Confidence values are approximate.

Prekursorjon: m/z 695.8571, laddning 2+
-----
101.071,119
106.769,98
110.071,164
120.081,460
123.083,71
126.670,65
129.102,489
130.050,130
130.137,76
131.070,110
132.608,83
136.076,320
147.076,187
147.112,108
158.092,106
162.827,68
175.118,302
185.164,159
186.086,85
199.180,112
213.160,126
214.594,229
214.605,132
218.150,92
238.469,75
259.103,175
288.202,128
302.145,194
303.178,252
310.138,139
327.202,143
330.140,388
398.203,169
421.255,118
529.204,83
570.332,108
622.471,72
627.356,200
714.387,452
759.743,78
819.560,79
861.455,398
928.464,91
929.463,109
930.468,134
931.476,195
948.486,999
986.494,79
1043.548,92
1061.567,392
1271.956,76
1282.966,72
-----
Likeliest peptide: GSNALSFSGGPGALR
Probability: 99%
Elemental formula: C59H95N19O20
Calculated monoisotopic mass: 1389.7001 Da
Precursor mass error: -0.3 ppm
Backbone bonds with an ion: 9 of 14
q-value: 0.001
Protein: Keratin, type II cytoskeletal 7 (Krt7, Q9DCV7)
Residues: 427-441
Species: Mus musculus
Observed mass: 1389.700 Da
Fragment ions:
  120.081 imm. F
  158.092 y1-NH3+
  175.118 y1+
  186.086 int(NA)
  259.103 b3+
  288.202 y2+
  302.145 a4+
  330.140 b4+
  570.332 y6+
  627.356 y7+
  714.387 y8+
  861.455 y9+
  930.468 y10-H2O+
  948.486 y10+
  1061.567 y11+

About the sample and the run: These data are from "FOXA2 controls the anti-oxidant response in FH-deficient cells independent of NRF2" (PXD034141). Sample species: Mus musculus. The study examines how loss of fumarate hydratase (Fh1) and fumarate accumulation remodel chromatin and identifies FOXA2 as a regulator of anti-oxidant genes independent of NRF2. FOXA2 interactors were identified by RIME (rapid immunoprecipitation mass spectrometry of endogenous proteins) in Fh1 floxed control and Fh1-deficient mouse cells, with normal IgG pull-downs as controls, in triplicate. The sample: strain: Fh1fl/fl cell line; material: cells; genotype: wild type (Fh1 floxed); time: 48 hours culture; extract: RIME immunoprecipitation, on-bead tryptic digest. The digesting enzyme was trypsin. MS/MS on Q Exactive HF, fragmentation by HCD.